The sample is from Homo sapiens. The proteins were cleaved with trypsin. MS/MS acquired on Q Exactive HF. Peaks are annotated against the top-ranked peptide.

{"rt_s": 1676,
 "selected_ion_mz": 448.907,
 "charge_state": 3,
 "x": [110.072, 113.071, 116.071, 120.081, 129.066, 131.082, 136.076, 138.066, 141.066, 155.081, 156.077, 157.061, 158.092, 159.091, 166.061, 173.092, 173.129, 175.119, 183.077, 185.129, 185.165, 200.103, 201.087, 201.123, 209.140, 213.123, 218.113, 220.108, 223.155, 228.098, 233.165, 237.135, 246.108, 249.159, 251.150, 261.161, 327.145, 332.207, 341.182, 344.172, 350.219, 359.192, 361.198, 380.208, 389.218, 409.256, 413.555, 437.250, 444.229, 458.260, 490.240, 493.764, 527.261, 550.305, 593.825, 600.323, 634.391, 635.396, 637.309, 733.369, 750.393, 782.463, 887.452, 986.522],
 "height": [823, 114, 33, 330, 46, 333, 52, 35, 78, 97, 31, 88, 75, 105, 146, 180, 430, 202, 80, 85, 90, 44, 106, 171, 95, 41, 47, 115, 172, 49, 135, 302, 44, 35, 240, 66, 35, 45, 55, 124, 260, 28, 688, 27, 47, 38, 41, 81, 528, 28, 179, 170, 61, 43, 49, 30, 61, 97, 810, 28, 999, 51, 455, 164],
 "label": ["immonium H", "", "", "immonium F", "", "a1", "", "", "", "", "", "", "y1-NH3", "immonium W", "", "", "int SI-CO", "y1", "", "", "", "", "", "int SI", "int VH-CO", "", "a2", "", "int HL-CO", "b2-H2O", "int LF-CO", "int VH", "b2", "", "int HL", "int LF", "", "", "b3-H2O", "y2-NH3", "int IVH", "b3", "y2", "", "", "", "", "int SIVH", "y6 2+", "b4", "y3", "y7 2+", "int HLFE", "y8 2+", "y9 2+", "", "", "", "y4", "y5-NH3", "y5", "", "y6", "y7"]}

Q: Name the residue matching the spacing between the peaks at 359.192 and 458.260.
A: The residue mass of valine (V) is 99.068, which matches the gap of 99.068.

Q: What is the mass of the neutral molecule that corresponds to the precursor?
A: The expression (m/z − 1.00728) × 3 evaluates to 1343.699 Da.

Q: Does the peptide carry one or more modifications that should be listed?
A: Yes (carbamidomethylation on the N-terminus).

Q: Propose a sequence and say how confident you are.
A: (cam)-TSIVHLFEWR
Probability correct: 85%

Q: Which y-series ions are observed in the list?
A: y1, y2, y3, y4, y5, y6, y7, y8 and y9.

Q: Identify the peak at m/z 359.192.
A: m/z 359.192 corresponds to b3, i.e. the first 3 residues (TSI), charge 1+.